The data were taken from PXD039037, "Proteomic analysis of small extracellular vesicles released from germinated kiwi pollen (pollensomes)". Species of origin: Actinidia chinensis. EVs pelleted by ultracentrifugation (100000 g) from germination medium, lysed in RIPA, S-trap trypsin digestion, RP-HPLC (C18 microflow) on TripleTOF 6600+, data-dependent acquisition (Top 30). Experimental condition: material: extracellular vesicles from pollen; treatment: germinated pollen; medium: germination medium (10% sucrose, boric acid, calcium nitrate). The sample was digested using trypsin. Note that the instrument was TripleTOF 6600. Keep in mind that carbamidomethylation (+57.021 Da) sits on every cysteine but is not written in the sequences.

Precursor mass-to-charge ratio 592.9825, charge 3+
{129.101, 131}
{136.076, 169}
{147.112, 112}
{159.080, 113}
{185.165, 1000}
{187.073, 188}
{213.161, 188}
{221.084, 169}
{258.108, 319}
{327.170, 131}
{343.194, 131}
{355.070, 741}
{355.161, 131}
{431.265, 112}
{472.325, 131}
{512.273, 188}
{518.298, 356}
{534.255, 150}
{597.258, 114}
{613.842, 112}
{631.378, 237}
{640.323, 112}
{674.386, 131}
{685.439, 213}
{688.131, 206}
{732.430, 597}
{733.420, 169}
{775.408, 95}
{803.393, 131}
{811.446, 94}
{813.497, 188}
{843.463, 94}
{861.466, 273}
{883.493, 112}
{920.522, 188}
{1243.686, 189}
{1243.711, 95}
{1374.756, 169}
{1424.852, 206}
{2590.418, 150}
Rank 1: ADAIYPATLETISNIGK, probability 99%
Calculated monoisotopic mass: 1775.9305 Da; Explained intensity: 40%; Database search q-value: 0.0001; Residues the ladder does not order: A1-D2, I4-Y5, P6-T8, N14-G16
Annotation:
129.101: y1-H2O+
136.076: Imm-Y
147.112: y1+
187.073: b2+
258.108: b3+
431.265: y4+
512.273: internal-PATLE
518.298: y5+
534.255: b5+
613.842: y12-NH3++
631.378: y6+
732.430: y7+
803.393: b8+
843.463: y8-H2O+
861.466: y8+
1243.686: y12+